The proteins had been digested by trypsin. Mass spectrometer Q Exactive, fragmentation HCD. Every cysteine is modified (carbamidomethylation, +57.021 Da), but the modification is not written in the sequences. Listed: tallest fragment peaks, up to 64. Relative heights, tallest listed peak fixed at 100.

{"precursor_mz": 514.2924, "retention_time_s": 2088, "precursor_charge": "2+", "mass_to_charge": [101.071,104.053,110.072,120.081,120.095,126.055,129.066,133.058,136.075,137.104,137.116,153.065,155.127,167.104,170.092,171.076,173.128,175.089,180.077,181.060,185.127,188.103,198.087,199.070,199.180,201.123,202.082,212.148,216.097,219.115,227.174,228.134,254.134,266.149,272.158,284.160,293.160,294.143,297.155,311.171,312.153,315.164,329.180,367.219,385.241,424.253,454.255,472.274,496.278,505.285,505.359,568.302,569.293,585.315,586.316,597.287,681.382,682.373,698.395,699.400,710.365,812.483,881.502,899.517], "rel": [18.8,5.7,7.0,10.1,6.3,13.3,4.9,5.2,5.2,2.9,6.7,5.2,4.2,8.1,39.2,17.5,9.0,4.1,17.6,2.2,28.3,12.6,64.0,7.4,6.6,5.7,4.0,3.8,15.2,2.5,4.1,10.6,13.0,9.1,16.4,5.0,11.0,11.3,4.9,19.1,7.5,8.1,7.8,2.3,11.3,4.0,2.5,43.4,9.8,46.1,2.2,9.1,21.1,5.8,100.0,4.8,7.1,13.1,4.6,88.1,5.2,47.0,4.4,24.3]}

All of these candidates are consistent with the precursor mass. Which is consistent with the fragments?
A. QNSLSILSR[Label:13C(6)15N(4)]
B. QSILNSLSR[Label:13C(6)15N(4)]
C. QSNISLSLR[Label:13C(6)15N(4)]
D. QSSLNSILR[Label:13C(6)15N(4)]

Option B.

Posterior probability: 0.99
Annotated peaks: 101.071 a1; 173.128 int. SI-CO; 185.127 y1; 188.103 a2; 198.087 b2-H2O; 199.070 b2-NH3; 199.180 int. IL-CO; 201.123 int. SI; 202.082 int. NS; 216.097 b2; 227.174 int. IL; 228.134 int. LN; 272.158 y2; 297.155 int. LNS-H2O; 311.171 b3-H2O; 312.153 b3-NH3; 315.164 int. LNS; 329.180 b3; 385.241 y3; 424.253 b4-H2O; 472.274 y4; 505.285 p-H2O++; 568.302 y5-H2O; 569.293 y5-NH3; 586.316 y5; 681.382 y6-H2O; 682.373 y6-NH3; 699.400 y6; 812.483 y7; 881.502 y8-H2O; 899.517 y8